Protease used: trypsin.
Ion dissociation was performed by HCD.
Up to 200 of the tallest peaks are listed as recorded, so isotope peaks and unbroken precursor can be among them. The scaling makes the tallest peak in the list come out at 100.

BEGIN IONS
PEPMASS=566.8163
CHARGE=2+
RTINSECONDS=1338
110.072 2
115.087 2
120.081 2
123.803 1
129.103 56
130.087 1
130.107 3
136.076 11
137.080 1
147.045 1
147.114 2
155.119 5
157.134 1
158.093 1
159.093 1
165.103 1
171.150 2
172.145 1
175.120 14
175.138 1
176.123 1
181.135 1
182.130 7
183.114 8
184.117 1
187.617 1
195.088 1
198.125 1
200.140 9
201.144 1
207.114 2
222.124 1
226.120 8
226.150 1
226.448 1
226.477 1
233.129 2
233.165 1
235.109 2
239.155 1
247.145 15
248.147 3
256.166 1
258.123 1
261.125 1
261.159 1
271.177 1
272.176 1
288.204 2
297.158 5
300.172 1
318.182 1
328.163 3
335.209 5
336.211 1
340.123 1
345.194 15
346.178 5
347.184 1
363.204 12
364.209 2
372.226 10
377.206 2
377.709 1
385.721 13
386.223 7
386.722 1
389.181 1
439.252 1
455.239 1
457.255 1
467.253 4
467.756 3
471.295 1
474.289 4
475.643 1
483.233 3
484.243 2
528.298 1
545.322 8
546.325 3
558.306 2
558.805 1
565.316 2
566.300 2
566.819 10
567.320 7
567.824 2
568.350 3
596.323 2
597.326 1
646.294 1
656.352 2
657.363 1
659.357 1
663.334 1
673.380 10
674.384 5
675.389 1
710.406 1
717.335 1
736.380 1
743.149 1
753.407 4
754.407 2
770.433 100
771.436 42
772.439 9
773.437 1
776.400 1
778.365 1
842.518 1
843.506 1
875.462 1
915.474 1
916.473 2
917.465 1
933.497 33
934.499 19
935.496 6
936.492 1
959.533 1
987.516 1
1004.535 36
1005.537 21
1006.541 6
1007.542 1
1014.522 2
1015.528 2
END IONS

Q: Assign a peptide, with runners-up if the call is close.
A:
* KAYPQAWIR (99%)

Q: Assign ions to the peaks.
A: y6+ at 770.43, y6+ isotope at 771.44, y8+ at 1004.54, y7+ at 933.50, y8+ isotope at 1005.54, y7+ isotope at 934.50, b3-H2O+ at 345.19, y1+ at 175.12, y6++ at 385.72, b3+ at 363.20, Imm-Y at 136.08, y5+ at 673.38, p++ at 566.82, b2+ at 200.14, y6+ 2nd isotope at 772.44, y4+ at 545.32, b2-NH3+ at 183.11, int(PQ) at 226.12, b2-H2O+ at 182.13, y6++ isotope at 386.22, p++ isotope at 567.32, y8+ 2nd isotope at 1006.54, y7+ 2nd isotope at 935.50, b3-NH3+ at 346.18, a3+ at 335.21, int(PQA) at 297.16, y5+ isotope at 674.38, y3+ at 474.29, y6-NH3+ at 753.41, y7++ at 467.25, int(PQAW) at 483.23, y7++ isotope at 467.76, y4+ isotope at 546.33, y5-NH3+ at 656.35, y6-NH3++ at 377.21, y6-NH3+ isotope at 754.41, int(PQAWI) at 596.32, int(YP-CO) at 233.13, p++ 2nd isotope at 567.82, y2+ at 288.20, p-NH3++ at 558.31, b3+ isotope at 364.21, int(AY-CO) at 207.11, y7-NH3+ at 916.47, int(AY) at 235.11, y2-NH3+ at 271.18, y6++ 2nd isotope at 386.72, y6+ 3rd isotope at 773.44, a2+ at 172.15, b3-NH3+ isotope at 347.18, int(WI-CO) at 272.18, y3-NH3+ at 457.26, a3+ isotope at 336.21, int(YP) at 261.13, y8+ 3rd isotope at 1007.54, p-NH3++ isotope at 558.81, y1-NH3+ at 158.09, int(AW) at 258.12, int(YPQ) at 389.18, Imm-Y isotope at 137.08, y8-NH3+ at 987.52, Imm-W at 159.09, int(PQ-CO) at 198.13, y6-NH3++ isotope at 377.71, y4-NH3+ at 528.30, int(WI) at 300.17, y1+ isotope at 176.12, y7+ 3rd isotope at 936.49, b6+ at 659.36, y5+ 2nd isotope at 675.39, b2-NH3+ isotope at 184.12, int(PQAWI) isotope at 597.33, b2+ isotope at 201.14

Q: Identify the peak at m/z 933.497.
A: The ion y7+ accounts for m/z 933.497: the last 7 residues (YPQAWIR), charge 1+.

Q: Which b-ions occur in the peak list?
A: b2, b3 and b6.

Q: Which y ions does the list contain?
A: y1, y2, y3, y4, y5, y6, y7 and y8.

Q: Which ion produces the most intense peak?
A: The peak at m/z 770.433 belongs to y6+, i.e. the last 6 residues (PQAWIR), charge 1+.